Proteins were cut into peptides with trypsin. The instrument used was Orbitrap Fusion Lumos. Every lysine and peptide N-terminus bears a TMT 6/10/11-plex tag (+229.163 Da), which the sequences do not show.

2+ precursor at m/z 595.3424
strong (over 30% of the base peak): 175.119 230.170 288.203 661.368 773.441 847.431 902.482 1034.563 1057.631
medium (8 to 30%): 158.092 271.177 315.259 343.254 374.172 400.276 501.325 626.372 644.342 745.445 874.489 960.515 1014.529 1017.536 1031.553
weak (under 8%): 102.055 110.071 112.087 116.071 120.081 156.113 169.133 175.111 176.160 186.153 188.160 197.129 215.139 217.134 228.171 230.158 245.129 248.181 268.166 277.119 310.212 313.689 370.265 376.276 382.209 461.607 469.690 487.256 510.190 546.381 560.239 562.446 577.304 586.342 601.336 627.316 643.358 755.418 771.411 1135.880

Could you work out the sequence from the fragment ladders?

The neutral mass calculated from the precursor m/z 595.3424 and charge 2+ is 1188.670 Da.

y series read C-terminus first; origin at water plus a proton (19.018):
y1 175.119: +156.101 = R
y2 288.203: +113.084 = L/I
y 661.368: +373.165 = an unread stretch
y 847.431: +186.063 = a gap, perhaps W, or A + D, or E + G
Mass difference, last y ion to MH+: 342.25 = L/I with the terminal +229.16

b ions: N-terminus first, starting mass one proton (1.007):
b1 343.254: +342.247 = L/I with the terminal +229.16
b2 400.276: +57.022 = G
b4 626.372: +226.096 = a gap, perhaps E + P
b5 773.441: +147.069 = F
b6 902.482: +129.041 = E
Last b ion to MH+ minus water: 269.18 = a gap, perhaps L/I + R

Joining the ladders at b 400.276 and y 661.368: 129.04 = E
Joining the ladders at b 626.372 and y 661.368: 97.06 = P

Answer: the peptide is LGEPFELR, with calculated mass 1188.671 Da. The mass differences alone cannot distinguish L from I.

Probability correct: 0.99
Peak labels:
102.055: imm(E)
112.087: imm(R-NH3)
120.081: imm(F)
158.092: y1-NH3
175.119: y1
217.134: internal-PF-CO
230.170: cleaved tag
245.129: internal-PF
271.177: y2-NH3
277.119: internal-FE
288.203: y2
315.259: a1
343.254: b1
374.172: internal-EPF
400.276: b2
487.256: internal-PFEL
501.325: a3
586.342: precursor-H2O^2+
626.372: b4
643.358: y5-H2O
644.342: y5-NH3
661.368: y5
745.445: a5
773.441: b5
847.431: y7
874.489: a6
902.482: b6